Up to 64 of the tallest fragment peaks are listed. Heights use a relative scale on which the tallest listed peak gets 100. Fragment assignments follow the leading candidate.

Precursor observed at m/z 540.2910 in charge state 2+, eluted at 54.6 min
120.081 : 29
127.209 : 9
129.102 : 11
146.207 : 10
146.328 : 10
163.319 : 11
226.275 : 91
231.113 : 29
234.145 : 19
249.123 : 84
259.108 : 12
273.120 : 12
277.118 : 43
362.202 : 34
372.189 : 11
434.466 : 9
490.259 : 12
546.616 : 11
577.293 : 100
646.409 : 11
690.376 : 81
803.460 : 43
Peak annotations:
| m/z | ion |
|---|---|
| 234.15 | y2 +SK |
| 362.20 | y4 +GA |
| 490.26 | y5 +Q |
| 577.29 | y6 +S |
| 690.38 | y7 +L |
| 803.46 | y8 +I |
| 277.12 | b2 +EF |
| 129.10 | y1-H2O |
| 259.11 | b2-H2O |
| 372.19 | b3-H2O |
| 249.12 | a2 |
| 273.12 | int(SQG) |
| 120.08 | imm(F) |
Peptide: EFILSQGASK [secure]
Mods: none
Chemical formula: C48H78N12O16
Precursor error: +1.5 ppm
Share of listed intensity explained: 72%
Bonds covered: 6 of 9

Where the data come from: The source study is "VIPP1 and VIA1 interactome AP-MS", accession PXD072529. The study covers Synechocystis sp. PCC 6803 and Chlamydomonas reinhardtii. The peptides result from digestion with trypsin. Fragmentation used: HCD.